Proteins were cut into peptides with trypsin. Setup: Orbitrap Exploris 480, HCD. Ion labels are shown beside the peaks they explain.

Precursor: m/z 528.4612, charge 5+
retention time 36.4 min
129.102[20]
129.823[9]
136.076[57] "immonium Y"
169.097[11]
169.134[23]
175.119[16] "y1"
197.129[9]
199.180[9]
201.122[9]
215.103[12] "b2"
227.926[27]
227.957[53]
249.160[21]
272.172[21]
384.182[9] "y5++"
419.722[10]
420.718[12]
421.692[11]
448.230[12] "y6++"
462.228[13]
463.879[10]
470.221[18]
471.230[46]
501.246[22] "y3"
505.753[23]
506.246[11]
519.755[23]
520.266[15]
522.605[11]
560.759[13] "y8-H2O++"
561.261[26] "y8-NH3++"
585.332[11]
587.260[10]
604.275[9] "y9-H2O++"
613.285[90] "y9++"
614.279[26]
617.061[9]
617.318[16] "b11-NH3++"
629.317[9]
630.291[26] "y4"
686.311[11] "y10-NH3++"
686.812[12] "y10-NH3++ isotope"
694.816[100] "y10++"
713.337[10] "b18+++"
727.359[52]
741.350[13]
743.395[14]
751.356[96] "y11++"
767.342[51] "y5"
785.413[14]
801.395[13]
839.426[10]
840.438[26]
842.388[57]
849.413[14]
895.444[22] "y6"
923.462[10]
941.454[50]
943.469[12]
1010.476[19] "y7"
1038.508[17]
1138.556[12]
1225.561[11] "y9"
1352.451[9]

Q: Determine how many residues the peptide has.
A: The peptide has 21 residues.

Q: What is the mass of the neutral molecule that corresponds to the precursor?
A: 2637.270 Da; that is (m/z − 1.00728) times 5.

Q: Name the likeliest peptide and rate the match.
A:
1) VDARPC(cam)IDPLLYSQDKHEYYR (near certain, 99%)

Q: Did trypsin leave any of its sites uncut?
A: Yes: after K16 (1 in all).

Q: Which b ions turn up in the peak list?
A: b2 and b18.

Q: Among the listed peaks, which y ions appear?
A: y1, y3, y4, y5, y6, y7, y9, y10 and y11.